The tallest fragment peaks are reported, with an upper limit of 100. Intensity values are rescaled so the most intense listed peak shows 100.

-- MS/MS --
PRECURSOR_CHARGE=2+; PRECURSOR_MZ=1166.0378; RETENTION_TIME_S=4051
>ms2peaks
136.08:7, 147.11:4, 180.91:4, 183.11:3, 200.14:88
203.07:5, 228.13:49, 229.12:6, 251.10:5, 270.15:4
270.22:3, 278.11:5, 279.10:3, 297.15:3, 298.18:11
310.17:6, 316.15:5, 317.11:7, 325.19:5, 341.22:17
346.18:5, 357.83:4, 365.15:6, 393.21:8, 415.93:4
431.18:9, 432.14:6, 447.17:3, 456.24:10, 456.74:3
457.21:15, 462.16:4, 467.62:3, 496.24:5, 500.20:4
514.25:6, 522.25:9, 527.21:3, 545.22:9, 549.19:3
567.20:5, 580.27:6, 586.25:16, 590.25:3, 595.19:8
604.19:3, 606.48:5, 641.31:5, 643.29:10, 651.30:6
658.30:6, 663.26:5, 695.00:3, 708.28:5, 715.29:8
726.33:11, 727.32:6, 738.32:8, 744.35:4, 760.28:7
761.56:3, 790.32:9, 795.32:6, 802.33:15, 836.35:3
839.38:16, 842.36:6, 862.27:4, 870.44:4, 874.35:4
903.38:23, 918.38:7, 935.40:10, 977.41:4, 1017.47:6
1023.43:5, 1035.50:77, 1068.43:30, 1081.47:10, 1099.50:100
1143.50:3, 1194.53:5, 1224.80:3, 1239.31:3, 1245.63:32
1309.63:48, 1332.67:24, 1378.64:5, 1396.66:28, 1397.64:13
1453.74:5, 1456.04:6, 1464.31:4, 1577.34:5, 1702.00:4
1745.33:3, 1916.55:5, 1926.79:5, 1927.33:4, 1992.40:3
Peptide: NILDSDNYSPIPVTSEEM[+15.9949]YK (prob. 0.99)
Modifications: oxidation on M18; Calculated monoisotopic mass: 2330.0624 Da; Mass error: -0.6 ppm; Intensity explained: 67%; Backbone bonds with an ion: 14 of 19; Protein match: Exocyst complex component 6B (EXOC6B, Q9Y2D4); Organism: Homo sapiens; Precursor neutral mass: 2330.061 Da; Residues the ladder does not order: N1-I2, S5-D6, N7-Y8, P10-I11, P12-V13
Ion assignments: 136.08 (imm Y), 147.11 (y1), 200.14 (a2), 203.07 (int. DS), 228.13 (b2), 229.12 (int. LD), 251.10 (int. YS), 278.11 (int. NY), 298.18 (int. SPI), 310.17 (y2), 316.15 (int. LDS), 317.11 (int. SDN), 341.22 (b3), 365.15 (int. NYS), 393.21 (y3-CH4SO), 431.18 (int. LDSD), 432.14 (int. DSDN), 447.17 (int. TSEE), 456.24 (b4), 457.21 (y3), 514.25 (int. PVTSE), 522.25 (y4-CH4SO), 586.25 (y4), 643.29 (int. PVTSEE), 651.30 (y5-CH4SO), 658.30 (b6), 715.29 (y5), 802.33 (y6), 839.38 (y7-CH4SO), 903.38 (y7), 918.38 (b8-NH3), 1035.50 (y9-CH4SO), 1099.50 (y9), 1245.63 (y11-CH4SO), 1309.63 (y11), 1332.67 (y12-CH4SO), 1396.66 (y12)

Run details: Taxonomy: Homo sapiens. The sample: clinical group: histologically normal; time: adult; material: retina; extract: basic reversed-phase peptide fractionation; method: basic reversed-phase fractionation, LTQ Orbitrap Elite; fraction: 09. enzyme=trypsin. Fragmented by HCD.